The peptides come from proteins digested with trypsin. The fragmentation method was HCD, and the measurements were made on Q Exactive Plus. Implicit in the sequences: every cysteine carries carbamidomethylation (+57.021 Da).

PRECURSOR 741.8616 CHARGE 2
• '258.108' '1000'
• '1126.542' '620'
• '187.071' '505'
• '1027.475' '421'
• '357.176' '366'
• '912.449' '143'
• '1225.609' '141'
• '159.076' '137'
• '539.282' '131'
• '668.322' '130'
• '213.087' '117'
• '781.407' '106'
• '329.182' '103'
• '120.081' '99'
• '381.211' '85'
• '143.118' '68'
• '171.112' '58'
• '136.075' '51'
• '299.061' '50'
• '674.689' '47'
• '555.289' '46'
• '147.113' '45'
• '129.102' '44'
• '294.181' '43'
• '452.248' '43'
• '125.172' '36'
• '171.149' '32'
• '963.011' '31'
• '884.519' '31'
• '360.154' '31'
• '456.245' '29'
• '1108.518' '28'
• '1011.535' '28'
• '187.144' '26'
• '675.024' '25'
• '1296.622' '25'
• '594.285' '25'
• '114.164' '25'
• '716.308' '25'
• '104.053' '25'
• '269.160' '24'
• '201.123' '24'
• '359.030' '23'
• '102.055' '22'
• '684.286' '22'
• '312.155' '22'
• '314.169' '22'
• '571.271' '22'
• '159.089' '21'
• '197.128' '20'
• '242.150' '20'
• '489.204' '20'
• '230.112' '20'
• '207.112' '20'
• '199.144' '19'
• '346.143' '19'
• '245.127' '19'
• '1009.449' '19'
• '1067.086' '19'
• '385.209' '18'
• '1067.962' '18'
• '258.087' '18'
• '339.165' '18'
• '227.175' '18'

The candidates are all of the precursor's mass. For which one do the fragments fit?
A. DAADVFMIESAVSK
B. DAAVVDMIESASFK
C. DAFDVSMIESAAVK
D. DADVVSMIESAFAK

Best fit: B

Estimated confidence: 99%
Peak identities: y1 (147.113) | y2 (294.181) | y3 (381.211) | y4 (452.248) | y5 (539.282) | y6 (668.322) | y7 (781.407) | y8 (912.449) | y9 (1027.475) | y10 (1126.542) | y11 (1225.609) | b2 (187.071) | b3 (258.108) | b4 (357.176) | b5 (456.245) | b6 (571.271) | y1-H2O (129.102) | b4-H2O (339.165) | a2 (159.076) | a3 (230.112) | a4 (329.182) | internal AV-CO (143.118) | internal AV (171.112) | internal VV-CO (171.149) | internal VV (199.144) | internal AAV (242.150) | internal VVD (314.169) | internal VDM (346.143) | internal AVVD (385.209) | immonium E (102.055) | immonium M (104.053) | immonium F (120.081)